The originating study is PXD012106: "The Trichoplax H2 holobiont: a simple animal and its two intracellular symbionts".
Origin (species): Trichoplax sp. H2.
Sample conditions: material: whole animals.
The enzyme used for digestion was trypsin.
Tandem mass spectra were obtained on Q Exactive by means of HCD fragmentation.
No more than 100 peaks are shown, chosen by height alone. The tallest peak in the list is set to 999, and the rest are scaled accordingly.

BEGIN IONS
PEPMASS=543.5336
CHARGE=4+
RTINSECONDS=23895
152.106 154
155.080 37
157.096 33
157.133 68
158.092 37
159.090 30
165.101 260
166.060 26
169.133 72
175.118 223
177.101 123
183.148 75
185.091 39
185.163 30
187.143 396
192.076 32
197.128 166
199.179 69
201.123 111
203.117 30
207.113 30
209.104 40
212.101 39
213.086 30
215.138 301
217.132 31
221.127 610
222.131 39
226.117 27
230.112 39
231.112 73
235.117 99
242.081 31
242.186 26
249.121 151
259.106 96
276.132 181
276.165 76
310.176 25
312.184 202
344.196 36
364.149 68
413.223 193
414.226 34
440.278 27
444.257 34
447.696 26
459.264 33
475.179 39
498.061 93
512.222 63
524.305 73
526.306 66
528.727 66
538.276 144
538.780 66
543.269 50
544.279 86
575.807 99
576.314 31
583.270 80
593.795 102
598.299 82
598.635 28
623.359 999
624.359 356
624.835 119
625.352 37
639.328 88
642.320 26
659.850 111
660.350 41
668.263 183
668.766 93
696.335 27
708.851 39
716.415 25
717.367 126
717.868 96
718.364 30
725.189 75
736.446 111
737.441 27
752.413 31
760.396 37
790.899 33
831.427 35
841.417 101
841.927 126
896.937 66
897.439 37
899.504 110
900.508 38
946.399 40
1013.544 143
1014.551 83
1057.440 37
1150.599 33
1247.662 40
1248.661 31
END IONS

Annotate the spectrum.
175.12 y1
276.17 y2
413.22 y3
207.11 y3 2+
526.31 y4
623.36 y5
312.18 y5 2+
736.45 y6
899.50 y7
1013.54 y8
1150.60 y9
575.81 y9 2+
1247.66 y10
659.85 y11 2+
717.37 y12 2+
790.90 y13 2+
841.42 y14 2+
215.14 b2
158.09 y1-NH3
708.85 y12-NH3 2+
896.94 y15-NH3 2+
197.13 b2-H2O
344.20 b3-H2O
187.14 a2
212.10 internal QT-H2O
221.13 internal TF-CO
230.11 internal QT
231.11 internal TF-H2O
235.12 internal PH
249.12 internal TF
276.13 internal FQ
364.15 internal TFD
512.22 internal PHNY
222.13 internal TF-CO isotope
414.23 y3 isotope
576.31 y9 2+ isotope
624.36 y5 isotope
660.35 y11 2+ isotope
717.87 y12 2+ isotope
718.36 y12 2+ 2nd isotope
841.93 y14 2+ isotope
897.44 y15-NH3 2+ isotope
900.51 y7 isotope
1014.55 y8 isotope
1248.66 y10 isotope

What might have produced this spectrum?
{"LTFQTFDAPHNYIPLHTR": "near certain"}

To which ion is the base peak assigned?
The identity of the m/z 623.359 peak is y5: the last 5 residues (PLHTR), charge 1+.

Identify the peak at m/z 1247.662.
m/z: 1247.662 | Ion: y10 | Description: the last 10 residues (PHNYIPLHTR), charge 1+

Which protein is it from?
alpha-glucosidase (TRIADDRAFT_10696, B3RWC1, Trichoplax adhaerens), residues 662 to 679.